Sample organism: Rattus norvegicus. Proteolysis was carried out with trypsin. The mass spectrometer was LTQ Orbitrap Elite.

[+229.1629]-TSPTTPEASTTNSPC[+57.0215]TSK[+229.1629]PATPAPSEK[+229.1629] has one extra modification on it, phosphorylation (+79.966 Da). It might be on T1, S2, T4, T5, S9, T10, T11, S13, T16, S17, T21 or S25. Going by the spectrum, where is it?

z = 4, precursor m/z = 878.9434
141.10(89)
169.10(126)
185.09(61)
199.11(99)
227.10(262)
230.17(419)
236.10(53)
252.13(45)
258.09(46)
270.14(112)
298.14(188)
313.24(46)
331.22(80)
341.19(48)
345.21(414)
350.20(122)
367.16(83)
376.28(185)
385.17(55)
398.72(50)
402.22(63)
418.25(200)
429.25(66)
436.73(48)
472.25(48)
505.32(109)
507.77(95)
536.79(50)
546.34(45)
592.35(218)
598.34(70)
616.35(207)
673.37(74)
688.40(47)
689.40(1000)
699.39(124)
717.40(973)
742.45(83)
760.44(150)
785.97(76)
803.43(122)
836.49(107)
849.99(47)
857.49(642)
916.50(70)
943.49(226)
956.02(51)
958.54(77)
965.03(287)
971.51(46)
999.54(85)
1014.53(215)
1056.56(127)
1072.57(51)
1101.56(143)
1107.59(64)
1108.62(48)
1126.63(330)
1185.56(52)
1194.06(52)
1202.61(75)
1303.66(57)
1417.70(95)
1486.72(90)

site: S13 | peptide: [+229.1629]-TSPTTPEASTTNS[+79.9663]PC[+57.0215]TSK[+229.1629]PATPAPSEK[+229.1629]. Modification at S13 explains b11 at 1303.66 and b12 at 1417.70; modification at T11 does not. b10 at 1202.61, b11 at 1303.66 and b12 at 1417.70 will fit S13 but will not fit T10. Take y12++ at 836.49, y13++ at 916.50 and y14++ at 965.03: this evidence fits S13 and not T16.

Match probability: 0.99
Interpreted peaks:
141.10	internal PA-CO
169.10	internal PA
185.09	internal SP
199.11	internal PT
227.10	internal PE
230.17	whole tag
252.13	internal PAT-H2O
258.09	internal PC[+57.0215]
270.14	internal PAT
298.14	internal PEA
331.22	b1
345.21	y4++
376.28	y1
385.17	internal PEAS
418.25	b2
429.25	y6++
505.32	y2
546.34	internal TSK[+229.1629]
592.35	y3
598.34	b4-H2O
616.35	b4
689.40	y4
699.39	b5-H2O
717.40	b5
742.45	y10++
760.44	y5
785.97	y11++
803.43	internal PC[+57.0215]TSK[+229.1629]
836.49	y12++
857.49	y6
916.50	y13++
943.49	b7
956.02	y14-H2O++
958.54	y7
965.03	y14++
999.54	y15-H3PO4++
1014.53	b8
1056.56	y16-H3PO4++
1101.56	b9
1108.62	y9-H2O
1126.63	y9
1194.06	b18++
1202.61	b10
1303.66	b11
1417.70	b12
1486.72	b13-H3PO4